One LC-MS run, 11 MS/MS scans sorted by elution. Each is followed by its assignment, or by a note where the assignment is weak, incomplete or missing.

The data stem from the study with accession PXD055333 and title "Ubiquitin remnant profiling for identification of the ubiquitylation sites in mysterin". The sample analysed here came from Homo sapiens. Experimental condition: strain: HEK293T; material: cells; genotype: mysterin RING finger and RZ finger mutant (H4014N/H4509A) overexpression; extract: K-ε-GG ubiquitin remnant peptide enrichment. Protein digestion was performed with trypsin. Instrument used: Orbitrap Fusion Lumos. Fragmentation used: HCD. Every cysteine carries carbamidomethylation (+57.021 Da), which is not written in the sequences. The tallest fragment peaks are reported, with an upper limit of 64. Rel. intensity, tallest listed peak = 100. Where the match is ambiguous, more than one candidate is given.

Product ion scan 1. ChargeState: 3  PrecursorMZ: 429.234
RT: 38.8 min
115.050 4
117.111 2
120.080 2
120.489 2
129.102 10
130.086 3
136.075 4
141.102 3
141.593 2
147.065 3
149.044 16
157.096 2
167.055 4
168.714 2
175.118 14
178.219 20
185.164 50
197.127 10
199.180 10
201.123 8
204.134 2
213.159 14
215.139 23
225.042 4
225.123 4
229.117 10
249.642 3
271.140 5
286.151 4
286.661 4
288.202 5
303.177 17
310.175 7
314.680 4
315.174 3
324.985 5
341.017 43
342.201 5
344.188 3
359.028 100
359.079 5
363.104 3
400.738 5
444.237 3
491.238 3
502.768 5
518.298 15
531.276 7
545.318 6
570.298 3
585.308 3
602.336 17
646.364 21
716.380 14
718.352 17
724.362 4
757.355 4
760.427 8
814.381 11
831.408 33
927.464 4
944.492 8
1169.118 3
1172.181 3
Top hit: LVEIDNGK(+114.04)QR 99%
Annotation: 175.12 y1+ | 303.18 y2+ | 545.32 y3+ | 602.34 y4+ | 716.38 y5+ | 831.41 y6+ | 944.49 y7+ | 213.16 b2+ | 342.20 b3+ | 286.15 y2-NH3+ | 585.31 y4-NH3+ | 814.38 y6-NH3+ | 927.46 y7-NH3+ | 185.16 a2+

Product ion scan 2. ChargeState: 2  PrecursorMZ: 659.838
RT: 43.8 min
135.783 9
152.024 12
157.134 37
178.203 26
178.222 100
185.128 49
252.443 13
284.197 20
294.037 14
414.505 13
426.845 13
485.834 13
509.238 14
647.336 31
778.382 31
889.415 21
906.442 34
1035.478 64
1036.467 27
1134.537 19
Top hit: ALVEQMEK(+114.04)EK 90%; or ALVEQMEKEK(+114.04) 10%
Localization is not certain.
Annotation, taking the likeliest candidate: 647.34 y4+ | 778.38 y5+ | 906.44 y6+ | 1035.48 y7+ | 1134.54 y8+ | 185.13 b2+ | 284.20 b3+ | 889.42 y6-NH3+ | 509.24 y7-H2O++ | 157.13 a2+

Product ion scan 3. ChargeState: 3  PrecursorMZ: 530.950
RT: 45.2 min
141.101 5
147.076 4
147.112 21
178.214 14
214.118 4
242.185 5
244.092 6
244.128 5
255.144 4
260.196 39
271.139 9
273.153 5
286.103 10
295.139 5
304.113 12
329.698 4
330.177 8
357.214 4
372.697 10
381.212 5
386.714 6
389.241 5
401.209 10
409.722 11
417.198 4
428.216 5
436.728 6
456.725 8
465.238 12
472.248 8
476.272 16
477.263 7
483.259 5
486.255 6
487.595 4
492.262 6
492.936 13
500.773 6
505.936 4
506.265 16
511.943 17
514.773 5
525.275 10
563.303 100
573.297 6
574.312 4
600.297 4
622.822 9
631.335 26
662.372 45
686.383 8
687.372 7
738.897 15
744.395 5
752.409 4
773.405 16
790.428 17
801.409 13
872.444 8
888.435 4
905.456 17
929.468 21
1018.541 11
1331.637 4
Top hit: SK(+114.04)DKLDQVSSEIK 99%
Annotation: 147.11 y1+ | 260.20 y2+ | 389.24 y3+ | 476.27 y4+ | 563.30 y5+ | 662.37 y6+ | 790.43 y7+ | 905.46 y8+ | 1018.54 y9+ | 631.34 y11++ | 752.41 y12++ | 330.18 b2+ | 573.30 b4+ | 686.38 b5+ | 801.41 b6+ | 401.21 b6++ | 929.47 b7+ | 465.24 b7++ | 514.77 b8++ | 1331.64 b11+ | 242.19 y2-H2O+ | 273.15 y5-H2O++ | 773.41 y7-NH3+ | 386.71 y7-H2O++ | 888.44 y8-NH3+ | 500.77 y9-H2O++ | 622.82 y11-NH3++ | 456.73 b7-NH3++ | 525.28 precursor-NH3+++ | 244.09 int DQ | 244.13 int DK | 286.10 int SSE-H2O | 304.11 int SSE | 357.21 int DKL | 417.20 int SSEI

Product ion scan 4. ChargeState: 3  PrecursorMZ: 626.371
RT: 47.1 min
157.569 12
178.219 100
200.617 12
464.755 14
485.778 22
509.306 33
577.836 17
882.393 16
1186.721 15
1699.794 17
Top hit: RGSKGK(+114.04)LEAIITPPPAK 30%; or RGSK(+114.04)GKLEAIITPPPAK 30%
Localization is not certain.
Annotation, taking the likeliest candidate: 509.31 y5+ | 485.78 b8++ | 577.84 b10++

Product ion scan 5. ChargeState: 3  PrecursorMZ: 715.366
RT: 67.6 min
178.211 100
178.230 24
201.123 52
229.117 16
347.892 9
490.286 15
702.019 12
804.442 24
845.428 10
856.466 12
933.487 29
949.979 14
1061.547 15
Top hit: DLQEK(+114.04)INQQENSLTLEK 90%
Annotation: 490.29 y4+ | 804.44 y7+ | 933.49 y8+ | 1061.55 y9+ | 229.12 b2+ | 949.98 y15-NH3++ | 201.12 a2+

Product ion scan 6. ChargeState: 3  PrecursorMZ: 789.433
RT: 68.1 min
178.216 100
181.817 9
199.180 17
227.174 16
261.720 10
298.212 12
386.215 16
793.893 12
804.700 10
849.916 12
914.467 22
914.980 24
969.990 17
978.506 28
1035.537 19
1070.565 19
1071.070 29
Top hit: LLALQLQK(+114.04)EVDKEQMVPNR 45%; or LLALQLQKEVDK(+114.04)EQMVPNR 45%
Localization is not certain.
Annotation, taking the likeliest candidate: 386.22 y3+ | 793.89 y12++ | 914.47 y14++ | 978.51 y15++ | 1070.57 y17++ | 227.17 b2+ | 298.21 b3+ | 969.99 y15-NH3++ | 199.18 a2+ | 1071.07 y17++ 13C

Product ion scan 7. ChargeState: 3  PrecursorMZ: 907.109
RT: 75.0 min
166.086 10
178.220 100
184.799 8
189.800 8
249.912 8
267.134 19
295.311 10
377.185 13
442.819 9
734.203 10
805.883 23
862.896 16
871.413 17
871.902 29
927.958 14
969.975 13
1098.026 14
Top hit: QK(+114.04)VMNHVNSGCQLMLTQQLQTF 60%
Annotation: 166.09 y1+ | 267.13 y2+ | 805.88 b13++ | 871.41 b14++ | 927.96 b15++ | 377.19 y3-H2O+ | 862.90 b14-NH3++ | 1098.03 b18-NH3++

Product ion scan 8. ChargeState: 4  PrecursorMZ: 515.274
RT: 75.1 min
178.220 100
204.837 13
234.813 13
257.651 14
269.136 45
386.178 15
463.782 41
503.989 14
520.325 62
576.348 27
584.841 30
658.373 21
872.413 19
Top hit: QWALEDFEIGRPLGK(+114.04)GK 65%; or QWALEDFEIGRPLGKGK(+114.04) 25%
Localization is not certain.
Annotation, taking the likeliest candidate: 463.78 y8++ | 520.33 y9++ | 584.84 y10++ | 658.37 y11++ | 386.18 b3+

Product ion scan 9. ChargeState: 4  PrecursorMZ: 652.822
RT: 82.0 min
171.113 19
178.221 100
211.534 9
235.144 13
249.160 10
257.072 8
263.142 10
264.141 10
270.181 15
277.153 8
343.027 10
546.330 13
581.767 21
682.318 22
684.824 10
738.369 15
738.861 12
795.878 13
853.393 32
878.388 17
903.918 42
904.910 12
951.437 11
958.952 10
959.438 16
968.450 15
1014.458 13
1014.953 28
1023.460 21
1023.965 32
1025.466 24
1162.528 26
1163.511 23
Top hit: GLVYIQQTDDSLIHFCWK(+114.04)DR 99%
Annotation: 878.39 y5+ | 1025.47 y6+ | 1162.53 y7+ | 581.77 y7++ | 738.37 y10++ | 795.88 y11++ | 853.39 y12++ | 903.92 y13++ | 171.11 b2+ | 270.18 b3+ | 546.33 b5+ | 958.95 y14-H2O++ | 959.44 y14-NH3++ | 1023.46 y15-NH3++ | 235.14 int VY-CO | 249.16 int YI-CO | 263.14 int VY | 277.15 int YI | 1023.97 y15-NH3++ 13C

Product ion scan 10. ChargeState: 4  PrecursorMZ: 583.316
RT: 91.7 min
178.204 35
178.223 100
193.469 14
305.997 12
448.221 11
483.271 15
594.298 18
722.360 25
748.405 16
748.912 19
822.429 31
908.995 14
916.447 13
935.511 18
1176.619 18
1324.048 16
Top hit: HLNTQQLTAFQLLFAWRDK 90%
Annotation: 822.43 y6+ | 935.51 y7+ | 748.41 y12++ | 594.30 b5+ | 722.36 b6+ | 448.22 int TAFQ | 748.91 y12++ 13C

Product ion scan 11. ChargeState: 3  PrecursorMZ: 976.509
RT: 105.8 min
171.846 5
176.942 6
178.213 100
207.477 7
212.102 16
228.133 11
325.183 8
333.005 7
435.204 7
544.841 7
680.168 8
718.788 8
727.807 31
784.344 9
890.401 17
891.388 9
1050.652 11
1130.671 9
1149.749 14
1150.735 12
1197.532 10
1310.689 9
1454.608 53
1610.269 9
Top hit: LNILK(+114.04)ALGIVPNLPCTDNVAFDMER 90%
Annotation: 435.20 y3+ | 1197.53 y10+ | 1454.61 y12+ | 727.81 y12++ | 784.34 y13++ | 228.13 b2+ | 1050.65 b9+ | 1149.75 b10+ | 718.79 y12-H2O++ | 212.10 int PN